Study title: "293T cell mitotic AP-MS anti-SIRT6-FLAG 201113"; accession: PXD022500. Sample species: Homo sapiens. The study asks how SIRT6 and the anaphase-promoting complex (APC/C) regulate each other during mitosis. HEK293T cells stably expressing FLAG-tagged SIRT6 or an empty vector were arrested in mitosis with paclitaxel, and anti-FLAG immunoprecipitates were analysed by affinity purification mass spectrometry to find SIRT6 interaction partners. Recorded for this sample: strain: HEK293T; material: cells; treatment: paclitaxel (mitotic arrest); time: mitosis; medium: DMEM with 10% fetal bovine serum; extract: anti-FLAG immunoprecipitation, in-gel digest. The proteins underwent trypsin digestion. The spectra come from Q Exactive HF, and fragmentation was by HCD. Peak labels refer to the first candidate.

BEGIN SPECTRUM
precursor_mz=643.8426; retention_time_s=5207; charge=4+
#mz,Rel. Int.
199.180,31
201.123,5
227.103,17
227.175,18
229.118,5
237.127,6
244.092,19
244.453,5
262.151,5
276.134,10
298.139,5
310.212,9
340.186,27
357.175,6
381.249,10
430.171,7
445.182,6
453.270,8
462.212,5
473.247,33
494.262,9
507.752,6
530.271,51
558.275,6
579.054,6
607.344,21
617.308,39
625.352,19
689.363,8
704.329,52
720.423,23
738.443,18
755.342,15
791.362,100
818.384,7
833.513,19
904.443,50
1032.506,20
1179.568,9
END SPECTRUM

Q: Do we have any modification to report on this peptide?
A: No, none.

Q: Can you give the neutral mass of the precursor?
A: By the relation M = (m/z − 1.00728) × 4, M is 2571.341 Da.

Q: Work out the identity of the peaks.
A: 262.151 is y2; 473.247 is y4; 237.127 is y4^2; 530.271 is y5; 617.308 is y6; 704.329 is y7; 791.362 is y8; 904.443 is y9; 1032.506 is y10; 1179.568 is y11; 227.175 is b2; 625.352 is b6; 738.443 is b7; 507.752 is y10-H2O^2; 310.212 is b3-H2O; 381.249 is b4-H2O; 607.344 is b6-H2O; 720.423 is b7-H2O; 833.513 is b8-H2O; 199.180 is a2; 201.123 is LS internal; 227.103 is PE internal; 229.118 is LD internal; 244.092 is DQ internal; 276.134 is FQ internal; 298.139 is APE internal; 340.186 is PEL internal; 357.175 is LDQ internal; 430.171 is DQW internal; 453.270 is PELI internal; 462.212 is QWF internal

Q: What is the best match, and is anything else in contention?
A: LLTAPELILDQWFQLSSSGPNSR 99%

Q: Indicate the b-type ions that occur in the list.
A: b2, b6 and b7.

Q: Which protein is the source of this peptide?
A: Extended synaptotagmin-1 (ESYT1, Q9BSJ8), residues 564 to 586.

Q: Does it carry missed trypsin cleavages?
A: The peptide contains none.

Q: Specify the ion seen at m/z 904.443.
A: The peak at m/z 904.443 is assigned to y9, which represents the last 9 residues (LSSSGPNSR), charge 1+.